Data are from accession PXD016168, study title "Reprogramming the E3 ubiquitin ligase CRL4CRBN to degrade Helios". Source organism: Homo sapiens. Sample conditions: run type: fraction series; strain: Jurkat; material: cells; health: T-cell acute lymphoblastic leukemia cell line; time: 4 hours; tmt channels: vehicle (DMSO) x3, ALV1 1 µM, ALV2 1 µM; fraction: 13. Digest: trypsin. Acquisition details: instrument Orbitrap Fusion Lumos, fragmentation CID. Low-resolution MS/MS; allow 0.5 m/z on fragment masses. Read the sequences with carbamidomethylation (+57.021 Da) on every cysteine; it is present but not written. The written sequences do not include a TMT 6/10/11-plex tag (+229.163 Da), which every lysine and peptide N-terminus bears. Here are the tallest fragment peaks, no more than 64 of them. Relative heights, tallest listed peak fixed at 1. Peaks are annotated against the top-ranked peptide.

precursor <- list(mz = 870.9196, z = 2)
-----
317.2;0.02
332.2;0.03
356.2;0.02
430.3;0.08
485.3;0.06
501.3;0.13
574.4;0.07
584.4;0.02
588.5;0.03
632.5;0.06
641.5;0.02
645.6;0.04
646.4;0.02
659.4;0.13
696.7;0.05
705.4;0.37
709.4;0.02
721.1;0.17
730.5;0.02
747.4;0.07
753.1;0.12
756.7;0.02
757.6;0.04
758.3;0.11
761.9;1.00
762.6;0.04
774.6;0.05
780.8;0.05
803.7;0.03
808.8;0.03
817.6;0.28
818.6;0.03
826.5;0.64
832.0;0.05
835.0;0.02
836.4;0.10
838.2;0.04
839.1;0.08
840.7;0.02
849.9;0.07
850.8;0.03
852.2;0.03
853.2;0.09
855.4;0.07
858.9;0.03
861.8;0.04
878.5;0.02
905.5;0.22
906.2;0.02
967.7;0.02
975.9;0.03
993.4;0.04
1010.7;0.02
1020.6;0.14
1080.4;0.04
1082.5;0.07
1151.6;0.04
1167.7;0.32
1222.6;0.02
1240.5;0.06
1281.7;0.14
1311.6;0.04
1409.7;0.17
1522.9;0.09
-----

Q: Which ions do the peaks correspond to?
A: 317.2 -> b1, 332.2 -> y3, 430.3 -> b2, 501.3 -> b3, 574.4 -> y5, 588.5 -> b4, 641.5 -> b5-H2O, 659.4 -> b5, 774.6 -> b6, 836.4 -> y7, 905.5 -> b7, 1020.6 -> b8, 1082.5 -> y9, 1167.7 -> b9, 1222.6 -> y11-H2O, 1240.5 -> y11, 1281.7 -> b10, 1311.6 -> y12, 1409.7 -> b11, 1522.9 -> b12

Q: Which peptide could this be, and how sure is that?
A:
#1 SIASADMDFNQLEA (prob. 99%)

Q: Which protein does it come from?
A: COMM domain-containing protein 1 (COMMD1, Q8N668), residues 61 to 74.

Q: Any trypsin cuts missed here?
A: None.

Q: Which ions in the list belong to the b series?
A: b1, b2, b3, b4, b5, b6, b7, b8, b9, b10, b11 and b12.

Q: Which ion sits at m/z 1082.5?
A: The peak at m/z 1082.5 is assigned to y9, which represents the last 9 residues (DMDFNQLEA), charge 1+.